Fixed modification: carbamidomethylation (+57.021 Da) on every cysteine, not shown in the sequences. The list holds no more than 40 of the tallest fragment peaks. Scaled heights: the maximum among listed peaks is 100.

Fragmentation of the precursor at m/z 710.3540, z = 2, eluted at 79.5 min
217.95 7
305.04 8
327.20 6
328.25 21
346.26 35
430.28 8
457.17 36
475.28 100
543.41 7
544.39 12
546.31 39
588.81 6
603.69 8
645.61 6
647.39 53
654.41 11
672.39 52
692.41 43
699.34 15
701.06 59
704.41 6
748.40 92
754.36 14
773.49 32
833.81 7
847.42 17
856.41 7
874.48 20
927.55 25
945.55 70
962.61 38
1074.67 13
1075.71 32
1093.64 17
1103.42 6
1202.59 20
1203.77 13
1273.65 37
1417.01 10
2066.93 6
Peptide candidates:
#1 GGVIMDVTTAEQAK [0.99]
Mods: none; Formula: C59H102N16O22S; Calculated mass: 1418.7075 Da; Precursor mass error: -9.9 ppm; Explained intensity: 78%; Bond coverage: 11 of 13; Protein: Pyridoxal 5'-phosphate synthase subunit PdxS (pdxS, A0A975GRR1); Residues: 18-31; Species: Desulfonema magnum; Order not fixed by the main ion series: G1-V3
Peak identities: 327.20 b4, 328.25 y3-H2O, 346.26 y3, 430.28 a5, 475.28 y4, 546.31 y5, 603.69 y11(2+), 647.39 y6, 654.41 b7-H2O, 672.39 b7, 701.06 parent-H2O(2+), 748.40 y7, 773.49 b8, 847.42 y8, 856.41 b9-H2O, 874.48 b9, 927.55 b10-H2O, 945.55 b10, 962.61 y9, 1074.67 b11, 1093.64 y10, 1202.59 b12, 1203.77 b12 13C, 1273.65 b13

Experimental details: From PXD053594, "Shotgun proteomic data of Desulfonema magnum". Species sampled: Desulfonema magnum str. Montpellier. The proteins underwent trypsin digestion. The peptides were measured on Bruker Daltonics amaZon series. MS2 resolution: low (0.5 m/z tolerance).